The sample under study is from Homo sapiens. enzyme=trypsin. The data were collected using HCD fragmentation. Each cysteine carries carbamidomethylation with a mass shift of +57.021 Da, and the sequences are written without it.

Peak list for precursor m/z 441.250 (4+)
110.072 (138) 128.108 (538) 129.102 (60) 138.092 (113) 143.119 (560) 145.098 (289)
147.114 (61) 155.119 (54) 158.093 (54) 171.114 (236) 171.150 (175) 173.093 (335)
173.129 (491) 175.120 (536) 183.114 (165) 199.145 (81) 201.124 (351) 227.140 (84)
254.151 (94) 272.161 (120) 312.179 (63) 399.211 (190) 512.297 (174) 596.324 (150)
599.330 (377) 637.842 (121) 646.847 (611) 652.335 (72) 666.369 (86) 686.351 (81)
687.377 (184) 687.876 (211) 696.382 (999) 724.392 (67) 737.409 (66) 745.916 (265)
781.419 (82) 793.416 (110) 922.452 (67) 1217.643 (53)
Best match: VTAVVTLREGHSLSHR
Assignment confidence: 99%
Close rivals: none close
Molecular formula: C75H128N26O23
Intensity explained: 84%
Protein match: Malonate--CoA ligase ACSF3, mitochondrial (ACSF3, Q4G176)
Position in protein: 516-531
Organism: Homo sapiens
Observed mass: 1760.971 Da
Order not fixed by the main ion series: V1-T2, L7-R8, G10-H11
Annotated peaks:
* 175.120 = y1
* 312.179 = y2
* 399.211 = y3
* 512.297 = y4
* 599.330 = y5
* 793.416 = y7
* 922.452 = y8
* 596.324 = y10++
* 646.847 = y11++
* 696.382 = y12++
* 745.916 = y13++
* 201.124 = b2
* 272.161 = b3
* 158.093 = y1-NH3
* 637.842 = y11-H2O++
* 687.377 = y12-H2O++
* 737.409 = y13-NH3++
* 183.114 = b2-H2O
* 254.151 = b3-H2O
* 173.129 = a2
* 143.119 = int. AV-CO
* 145.098 = int. TA-CO
* 171.114 = int. AV
* 171.150 = int. VV-CO
* 173.093 = int. TA
* 199.145 = int. VV
* 110.072 = imm. H
* 687.876 = y12-H2O++ isotope